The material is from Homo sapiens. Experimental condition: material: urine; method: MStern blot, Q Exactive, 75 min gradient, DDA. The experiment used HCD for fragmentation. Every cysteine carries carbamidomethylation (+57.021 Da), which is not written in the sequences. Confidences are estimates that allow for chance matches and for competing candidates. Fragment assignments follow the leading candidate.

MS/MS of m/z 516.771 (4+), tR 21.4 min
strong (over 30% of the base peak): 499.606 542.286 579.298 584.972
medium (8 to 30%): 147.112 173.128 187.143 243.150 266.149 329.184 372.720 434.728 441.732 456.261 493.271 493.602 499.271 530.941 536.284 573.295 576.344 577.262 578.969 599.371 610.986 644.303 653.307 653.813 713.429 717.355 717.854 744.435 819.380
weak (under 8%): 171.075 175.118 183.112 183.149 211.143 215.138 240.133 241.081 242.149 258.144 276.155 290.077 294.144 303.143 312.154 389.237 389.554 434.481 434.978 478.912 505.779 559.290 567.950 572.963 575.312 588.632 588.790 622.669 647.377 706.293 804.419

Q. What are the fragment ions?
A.
y1 +R	175.118
y4^2 +RGP	243.150
y9^2	441.732
y10^2 +K	505.779
y11^3 +R	389.554
y13^3 +TV	456.261
y14^3 +E	499.271
y15^3 +E	542.286
y16^3 +Q	584.972
y17^3 +L	622.669
b3 +(-17.03)-QSL	312.154
b16^3	579.298
y11-NH3^2	575.312
y15-NH3^2	804.419
b3-H2O	294.144
a2	171.075
internal-LQ	242.149
internal-SLQ	329.184
y14^3 isotope	499.606

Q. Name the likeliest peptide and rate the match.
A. (-17.03)-QSLQEETVRKGPAGDRGPR (99%)